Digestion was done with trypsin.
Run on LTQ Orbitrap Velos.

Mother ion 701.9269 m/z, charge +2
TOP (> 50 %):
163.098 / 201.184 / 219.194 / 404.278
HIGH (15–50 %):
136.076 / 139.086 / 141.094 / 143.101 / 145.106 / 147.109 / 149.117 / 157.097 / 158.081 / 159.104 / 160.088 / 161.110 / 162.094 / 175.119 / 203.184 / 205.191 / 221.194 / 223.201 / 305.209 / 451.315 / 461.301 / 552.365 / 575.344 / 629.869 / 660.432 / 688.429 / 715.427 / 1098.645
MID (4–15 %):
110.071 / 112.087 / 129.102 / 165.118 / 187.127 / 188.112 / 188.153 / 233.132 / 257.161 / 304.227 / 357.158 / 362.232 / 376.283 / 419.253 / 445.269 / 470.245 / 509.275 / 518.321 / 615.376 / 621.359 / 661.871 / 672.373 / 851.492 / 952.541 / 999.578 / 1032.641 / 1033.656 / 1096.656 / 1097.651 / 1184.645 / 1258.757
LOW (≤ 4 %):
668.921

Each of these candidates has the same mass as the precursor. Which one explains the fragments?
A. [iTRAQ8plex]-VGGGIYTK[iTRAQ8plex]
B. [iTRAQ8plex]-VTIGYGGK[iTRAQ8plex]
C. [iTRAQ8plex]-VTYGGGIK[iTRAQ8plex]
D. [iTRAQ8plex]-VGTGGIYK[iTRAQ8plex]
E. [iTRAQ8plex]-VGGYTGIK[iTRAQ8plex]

[iTRAQ8plex]-VGGGIYTK[iTRAQ8plex], option A. b and y ions with a match: 11 for A, 4 for B, 4 for C, 5 for D and 6 for E.

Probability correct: 99%
Assignments:
mz,ion
404.278,b1
575.344,b4
451.315,y1
688.429,b5
136.076,Y immonium
660.432,a5
461.301,b2
552.365,y2
715.427,y3
851.492,b6
999.578,y7
376.283,a1
518.321,b3
952.541,b7